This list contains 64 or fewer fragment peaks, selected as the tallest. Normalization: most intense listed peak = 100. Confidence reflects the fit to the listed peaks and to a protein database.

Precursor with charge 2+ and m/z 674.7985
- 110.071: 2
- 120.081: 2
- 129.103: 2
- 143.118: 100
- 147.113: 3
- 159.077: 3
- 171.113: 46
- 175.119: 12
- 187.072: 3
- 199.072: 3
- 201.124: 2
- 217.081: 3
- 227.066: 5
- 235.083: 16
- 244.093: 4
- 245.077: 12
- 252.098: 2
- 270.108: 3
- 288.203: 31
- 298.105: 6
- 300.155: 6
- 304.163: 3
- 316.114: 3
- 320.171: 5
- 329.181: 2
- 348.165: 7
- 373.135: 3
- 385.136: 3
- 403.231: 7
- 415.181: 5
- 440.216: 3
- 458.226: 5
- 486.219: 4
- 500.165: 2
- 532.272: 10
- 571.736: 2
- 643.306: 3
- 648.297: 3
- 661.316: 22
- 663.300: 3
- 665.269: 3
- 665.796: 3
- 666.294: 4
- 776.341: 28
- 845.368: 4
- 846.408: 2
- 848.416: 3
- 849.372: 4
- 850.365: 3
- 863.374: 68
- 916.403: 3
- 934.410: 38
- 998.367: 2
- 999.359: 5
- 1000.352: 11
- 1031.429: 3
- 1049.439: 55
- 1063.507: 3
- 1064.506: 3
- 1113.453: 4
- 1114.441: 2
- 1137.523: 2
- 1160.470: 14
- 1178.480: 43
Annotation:
- 175.119: y1
- 288.203: y2
- 403.231: y3
- 532.272: y4
- 661.316: y5
- 776.341: y6
- 863.374: y7
- 934.410: y8
- 1049.439: y9
- 1178.480: y10
- 171.113: b2
- 300.155: b3
- 415.181: b4
- 486.219: b5
- 643.306: y5-H2O
- 845.368: y7-H2O
- 916.403: y8-H2O
- 1031.429: y9-H2O
- 1160.470: y10-H2O
- 143.118: a2
- 458.226: a5
- 665.796: precursor-H2O²⁺
- 159.077: AS internal
- 187.072: DA internal
- 217.081: ED-CO internal
- 227.066: ED-H2O internal
- 245.077: ED internal
- 298.105: EDA-H2O internal
- 316.114: EDA internal
- 666.294: precursor-H2O²⁺ 13C
Top hit: GIEDASDEEDLR, probability 99%
Chemical formula: C53H85N15O26
Error: +2.5 ppm
Matched intensity: 82%
Cleavages seen: 10 of 11
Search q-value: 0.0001
Source protein: Protein kinase C and casein kinase substrate in neurons 3 (Pacsin3, A0A8I6AS02)
Measured neutral mass: 1347.582 Da
Residues the ladder does not order: G1-I2

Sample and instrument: This one is from Rattus norvegicus. Sample conditions: strain: BXH6 recombinant inbred; material: liver; genotype: Tuft1 nonsense mutant. The proteins underwent trypsin digestion. The instrument in this experiment was Orbitrap Exploris 480; ions were fragmented by HCD.